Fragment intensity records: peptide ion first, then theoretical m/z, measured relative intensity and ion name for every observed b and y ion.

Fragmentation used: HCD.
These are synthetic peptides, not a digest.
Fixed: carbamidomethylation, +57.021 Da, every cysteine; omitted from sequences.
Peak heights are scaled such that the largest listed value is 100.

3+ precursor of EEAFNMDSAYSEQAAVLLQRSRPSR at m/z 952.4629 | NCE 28
175.119:19 [y1+]
259.092:44 [b2+]
330.130:62 [b3+]
359.204:12 [y3+]
591.241:12 [b5+]
741.437:12 [y13++]
849.474:25 [y15++]
931.006:38 [y16++]
966.524:44 [y17++]
1010.040:100 [y18++]
1067.554:88 [y19++]
1133.074:75 [y20++]
1190.095:81 [y21++]
1263.630:12 [y22++]
1299.148:25 [y23++]

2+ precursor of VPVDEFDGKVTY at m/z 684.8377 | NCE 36
182.081:49 [y1+]
197.128:100 [b2+]
283.129:67 [y2+]
296.197:7 [b3+]
411.224:14 [b4+]
494.243:6 [b9++]
510.292:9 [y4+]
540.266:14 [b5+]
567.314:18 [y5+]
635.304:5 [y11++]
682.341:10 [y6+]
687.335:8 [b6+]
802.362:14 [b7+]
829.409:8 [y7+]
859.383:6 [b8+]
958.452:6 [y8+]
987.478:21 [b9+]
1073.479:16 [y9+]
1086.547:4 [b10+]
1172.547:9 [y10+]

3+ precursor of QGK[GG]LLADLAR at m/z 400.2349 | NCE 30
175.119:20 [y1+]
180.124:1 [y3++]
186.087:3 [b2+]
246.156:22 [y2+]
359.240:59 [y3+]
428.225:4 [b3+]
474.267:74 [y4+]
541.309:5 [b4+]
545.304:100 [y5+]
654.393:2 [b5+]
658.388:20 [y6+]
771.472:7 [y7+]

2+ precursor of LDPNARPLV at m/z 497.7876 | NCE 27
118.086:2 [y1+]
229.118:10 [b2+]
328.223:1 [y3+]
383.732:100 [y7++]
439.248:2 [b8++]
441.246:4 [y8++]
484.324:2 [y4+]
555.361:5 [y5+]
669.404:8 [y6+]
766.457:25 [y7+]
881.484:3 [y8+]

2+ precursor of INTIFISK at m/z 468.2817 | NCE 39
147.113:21 [y1+]
228.134:25 [b2+]
234.145:100 [y2+]
329.182:41 [b3+]
347.229:38 [y3+]
494.297:52 [y4+]
607.381:10 [y5+]
708.429:13 [y6+]
822.472:11 [y7+]

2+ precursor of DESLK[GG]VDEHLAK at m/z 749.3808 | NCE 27
147.113:21 [y1+]
218.150:25 [y2+]
245.077:27 [b2+]
331.234:14 [y3+]
332.109:37 [b3+]
445.193:9 [b4+]
468.293:16 [y4+]
527.288:24 [y8++]
583.830:38 [y9++]
597.336:23 [y5+]
627.346:94 [y10++]
687.331:24 [b5+]
691.867:27 [y11++]
712.362:66 [y6+]
786.399:15 [b6+]
811.431:100 [y7+]
901.426:11 [b7+]
1053.569:87 [y8+]
1166.653:13 [y9+]
1167.528:13 [b9+]
1253.685:10 [y10+]
1280.612:18 [b10+]
1351.649:22 [b11+]

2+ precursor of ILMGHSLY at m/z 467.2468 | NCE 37
182.081:90 [y1+]
227.175:100 [b2+]
320.168:19 [b6++]
519.256:79 [y4+]
576.278:38 [y5+]
639.328:62 [b6+]
707.318:71 [y6+]
820.402:36 [y7+]